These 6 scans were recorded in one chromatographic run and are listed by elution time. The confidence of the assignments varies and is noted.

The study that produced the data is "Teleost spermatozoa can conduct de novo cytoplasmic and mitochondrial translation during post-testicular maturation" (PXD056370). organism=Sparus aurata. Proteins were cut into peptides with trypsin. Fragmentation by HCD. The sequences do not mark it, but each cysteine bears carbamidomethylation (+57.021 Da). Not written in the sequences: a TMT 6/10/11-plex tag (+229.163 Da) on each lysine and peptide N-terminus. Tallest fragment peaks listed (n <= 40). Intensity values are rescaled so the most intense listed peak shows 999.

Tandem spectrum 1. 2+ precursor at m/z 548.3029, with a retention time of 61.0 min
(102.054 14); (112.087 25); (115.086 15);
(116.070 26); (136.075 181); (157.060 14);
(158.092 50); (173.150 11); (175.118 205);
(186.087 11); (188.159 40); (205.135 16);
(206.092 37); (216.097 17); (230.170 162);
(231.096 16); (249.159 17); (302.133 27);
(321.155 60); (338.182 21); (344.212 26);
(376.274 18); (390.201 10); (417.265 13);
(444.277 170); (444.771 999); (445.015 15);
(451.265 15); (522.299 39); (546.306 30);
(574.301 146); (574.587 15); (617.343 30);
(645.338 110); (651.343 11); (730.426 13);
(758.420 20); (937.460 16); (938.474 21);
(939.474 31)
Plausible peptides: {"NTEALYR": "high, 95%"}
Modified residues: only the fixed ones
Protein's organism: Sparus aurata
Stretches of unproven order: none
Peak assignments: {"102.054": "immonium E", "112.087": "immonium R-NH3", "136.075": "immonium Y", "158.092": "y1-NH3", "175.118": "y1", "230.170": "intact tag", "302.133": "internal TEA", "321.155": "y2-NH3", "338.182": "y2", "344.212": "b1", "417.265": "a2", "451.265": "y3", "522.299": "y4", "546.306": "a3", "574.301": "b3", "617.343": "a4", "645.338": "b4", "651.343": "y5", "730.426": "a5", "758.420": "b5"}

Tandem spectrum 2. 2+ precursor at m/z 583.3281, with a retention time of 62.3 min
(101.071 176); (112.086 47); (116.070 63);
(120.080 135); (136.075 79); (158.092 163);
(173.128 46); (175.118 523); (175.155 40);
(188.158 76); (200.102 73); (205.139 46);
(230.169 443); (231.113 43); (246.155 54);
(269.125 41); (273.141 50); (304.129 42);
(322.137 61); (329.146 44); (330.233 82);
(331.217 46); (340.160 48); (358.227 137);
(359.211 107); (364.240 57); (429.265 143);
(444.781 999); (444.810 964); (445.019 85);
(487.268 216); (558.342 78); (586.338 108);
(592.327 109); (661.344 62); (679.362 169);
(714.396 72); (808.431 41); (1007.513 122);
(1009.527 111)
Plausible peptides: {"QAYSLQAR": "high, 90%"}
Modified residues: only the fixed ones
Protein's organism: Sparus aurata
Stretches of unproven order: L5-Q6
Peak assignments: {"101.071": "immonium Q", "112.086": "immonium R-NH3", "136.075": "immonium Y", "158.092": "y1-NH3", "175.118": "y1", "230.169": "intact tag", "246.155": "y2", "304.129": "internal AYS-H2O", "322.137": "internal AYS", "330.233": "a1", "358.227": "b1", "429.265": "b2", "592.327": "b3", "661.344": "b4-H2O", "679.362": "b4", "808.431": "y7"}

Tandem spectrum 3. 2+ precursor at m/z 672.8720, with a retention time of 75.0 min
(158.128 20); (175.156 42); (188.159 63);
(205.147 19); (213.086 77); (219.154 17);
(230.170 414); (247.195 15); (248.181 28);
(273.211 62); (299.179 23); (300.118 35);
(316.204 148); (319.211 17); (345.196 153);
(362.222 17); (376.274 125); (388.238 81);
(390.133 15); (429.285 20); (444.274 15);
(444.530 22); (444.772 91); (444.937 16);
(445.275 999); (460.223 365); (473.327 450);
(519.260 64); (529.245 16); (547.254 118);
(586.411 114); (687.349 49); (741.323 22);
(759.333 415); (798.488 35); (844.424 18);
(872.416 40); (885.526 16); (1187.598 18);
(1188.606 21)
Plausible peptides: {"DDSPDLPK": "high, 95%"}
Modified residues: only the fixed ones
Protein's organism: Bos taurus
Stretches of unproven order: P4-D5
Peak assignments: {"213.086": "internal PD", "230.170": "intact tag", "300.118": "internal DSP", "345.196": "b1", "376.274": "y1", "460.223": "b2", "473.327": "y2", "519.260": "a3", "529.245": "b3-H2O", "547.254": "b3", "586.411": "y3", "741.323": "b5-H2O", "759.333": "b5", "798.488": "y5", "844.424": "a6", "872.416": "b6", "885.526": "y6"}

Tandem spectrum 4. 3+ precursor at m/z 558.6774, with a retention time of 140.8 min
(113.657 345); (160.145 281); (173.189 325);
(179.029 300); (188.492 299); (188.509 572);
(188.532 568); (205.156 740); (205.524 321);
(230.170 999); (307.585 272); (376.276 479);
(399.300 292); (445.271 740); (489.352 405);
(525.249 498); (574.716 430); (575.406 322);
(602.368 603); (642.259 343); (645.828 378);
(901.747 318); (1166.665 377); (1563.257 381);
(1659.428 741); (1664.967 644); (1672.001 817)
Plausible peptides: unidentified

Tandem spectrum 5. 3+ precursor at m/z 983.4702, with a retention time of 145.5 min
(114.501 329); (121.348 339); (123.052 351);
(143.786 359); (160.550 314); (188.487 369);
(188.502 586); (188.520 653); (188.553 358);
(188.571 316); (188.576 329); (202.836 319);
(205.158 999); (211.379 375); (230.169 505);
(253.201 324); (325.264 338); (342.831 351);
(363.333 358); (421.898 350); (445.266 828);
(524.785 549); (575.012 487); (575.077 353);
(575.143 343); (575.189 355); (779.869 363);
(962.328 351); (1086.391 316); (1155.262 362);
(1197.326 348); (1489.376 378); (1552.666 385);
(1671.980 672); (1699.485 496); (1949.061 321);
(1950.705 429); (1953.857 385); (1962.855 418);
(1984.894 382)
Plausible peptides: none found

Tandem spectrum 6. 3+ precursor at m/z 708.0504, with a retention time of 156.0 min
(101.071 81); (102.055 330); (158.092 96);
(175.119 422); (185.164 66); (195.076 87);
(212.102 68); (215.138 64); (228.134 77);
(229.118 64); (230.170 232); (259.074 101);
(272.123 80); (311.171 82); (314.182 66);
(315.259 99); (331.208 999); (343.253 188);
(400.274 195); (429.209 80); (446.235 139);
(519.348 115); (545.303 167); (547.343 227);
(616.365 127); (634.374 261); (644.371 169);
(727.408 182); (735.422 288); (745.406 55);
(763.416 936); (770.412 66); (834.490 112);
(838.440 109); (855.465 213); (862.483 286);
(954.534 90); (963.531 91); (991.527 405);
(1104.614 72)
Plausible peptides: {"LGFSEVELVQM[Oxidation]VVDGVR": "very high, 99%"}
Modified residues: oxidation on M11
Protein's organism: Sparus aurata
Stretches of unproven order: V9-M11, G15-V16
Peak assignments: {"101.071": "immonium Q", "102.055": "immonium E", "158.092": "y1-NH3", "175.119": "y1", "228.134": "internal VQ", "229.118": "internal EV", "230.170": "intact tag", "272.123": "internal VDG", "314.182": "y3-NH3", "315.259": "a1", "331.208": "y3", "343.253": "b1", "400.274": "b2", "429.209": "y4-NH3", "446.235": "y4", "519.348": "a3", "545.303": "y5", "547.343": "b3", "616.365": "b4-H2O", "634.374": "b4", "644.371": "y6", "727.408": "y7-CH4SO", "735.422": "a5", "745.406": "b5-H2O", "763.416": "b5", "834.490": "a6", "855.465": "y8-CH4SO", "862.483": "b6", "954.534": "y9-CH4SO", "963.531": "a7", "991.527": "b7", "1104.614": "b8"}